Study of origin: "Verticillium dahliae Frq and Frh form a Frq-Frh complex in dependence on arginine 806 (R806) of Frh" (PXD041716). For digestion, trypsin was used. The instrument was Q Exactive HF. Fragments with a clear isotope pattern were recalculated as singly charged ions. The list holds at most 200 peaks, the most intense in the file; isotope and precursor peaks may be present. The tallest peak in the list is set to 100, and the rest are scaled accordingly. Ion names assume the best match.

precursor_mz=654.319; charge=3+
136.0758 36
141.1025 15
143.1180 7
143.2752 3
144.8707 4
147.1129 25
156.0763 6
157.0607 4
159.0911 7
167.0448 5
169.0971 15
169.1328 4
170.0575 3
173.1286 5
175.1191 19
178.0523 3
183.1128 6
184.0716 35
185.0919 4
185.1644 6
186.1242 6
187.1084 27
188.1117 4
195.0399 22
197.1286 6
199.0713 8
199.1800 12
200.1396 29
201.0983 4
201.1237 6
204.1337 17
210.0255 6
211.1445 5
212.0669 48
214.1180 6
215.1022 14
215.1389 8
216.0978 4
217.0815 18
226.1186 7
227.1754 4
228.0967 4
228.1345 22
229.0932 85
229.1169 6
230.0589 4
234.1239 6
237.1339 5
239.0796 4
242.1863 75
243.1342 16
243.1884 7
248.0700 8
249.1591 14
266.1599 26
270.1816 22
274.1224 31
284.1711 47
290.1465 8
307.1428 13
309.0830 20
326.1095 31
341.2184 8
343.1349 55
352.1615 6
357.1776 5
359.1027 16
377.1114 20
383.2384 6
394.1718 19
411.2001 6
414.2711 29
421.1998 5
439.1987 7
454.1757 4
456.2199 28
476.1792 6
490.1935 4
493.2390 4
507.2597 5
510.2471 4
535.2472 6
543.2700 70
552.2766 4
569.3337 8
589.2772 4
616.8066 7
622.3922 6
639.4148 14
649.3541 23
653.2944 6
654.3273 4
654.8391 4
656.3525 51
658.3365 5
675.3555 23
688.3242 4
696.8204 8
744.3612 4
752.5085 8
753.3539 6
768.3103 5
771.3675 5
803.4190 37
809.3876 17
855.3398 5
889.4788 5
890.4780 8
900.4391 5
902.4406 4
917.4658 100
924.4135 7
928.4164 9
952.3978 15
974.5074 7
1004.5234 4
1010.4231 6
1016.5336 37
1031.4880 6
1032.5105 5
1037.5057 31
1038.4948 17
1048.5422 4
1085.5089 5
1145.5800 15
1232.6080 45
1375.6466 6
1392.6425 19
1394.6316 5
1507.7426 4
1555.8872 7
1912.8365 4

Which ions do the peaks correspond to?
y1 147.1129 | internal-VN-CO 186.1242 | internal-SE-H2O 199.0713 | internal-IL-CO 199.1800 | internal-NI-CO 200.1396 | a2 201.0983 | internal-EV-CO 201.1237 | b2-NH3 212.0669 | internal-VN 214.1180 | internal-SE 217.0815 | internal-IL 227.1754 | internal-NI 228.1345 | b2 229.0932 | internal-EV 229.1169 | internal-C[Carbamidomethyl]S-H2O 230.0589 | internal-VH 237.1339 | internal-C[Carbamidomethyl]S 248.0700 | y2-H2O 266.1599 | internal-LC[Carbamidomethyl] 274.1224 | y2 284.1711 | b3-NH3 326.1095 | internal-NIL 341.2184 | b3 343.1349 | internal-C[Carbamidomethyl]SE-H2O 359.1027 | internal-C[Carbamidomethyl]SE 377.1114 | y3 383.2384 | b4-NH3 439.1987 | b4 456.2199 | internal-C[Carbamidomethyl]SEV 476.1792 | internal-LC[Carbamidomethyl]SE 490.1935 | internal-IC[Carbamidomethyl]VH 510.2471 | y4 543.2700 | b5-NH3 552.2766 | y10++ 616.8066 | y5 656.3525 | y11++ 696.8204 | y12-H2O++ 744.3612 | y12++ 753.3539 | y6 803.4190 | y7-NH3 900.4391 | y7 917.4658 | y8 1016.5336 | y9 1145.5800 | y10 1232.6080 | y11 1392.6425

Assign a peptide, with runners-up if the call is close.
NNNILC[Carbamidomethyl]SEVNFIC[Carbamidomethyl]VHK (confident)

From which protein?
Glycylpeptide N-tetradecanoyltransferase (BJF96_g1173, A0AA44WRD5), residues 278 to 293; the same sequence is also encoded elsewhere (other genes: 1).

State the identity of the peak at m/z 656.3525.
m/z 656.3525 = y5; the last 5 residues (ICVHK), charge 1+.

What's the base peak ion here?
The ion y7 accounts for m/z 917.4658: the last 7 residues (NFICVHK), charge 1+.

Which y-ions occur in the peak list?
y1, y2, y3, y4, y5, y6, y7, y8, y9, y10, y11 and y12.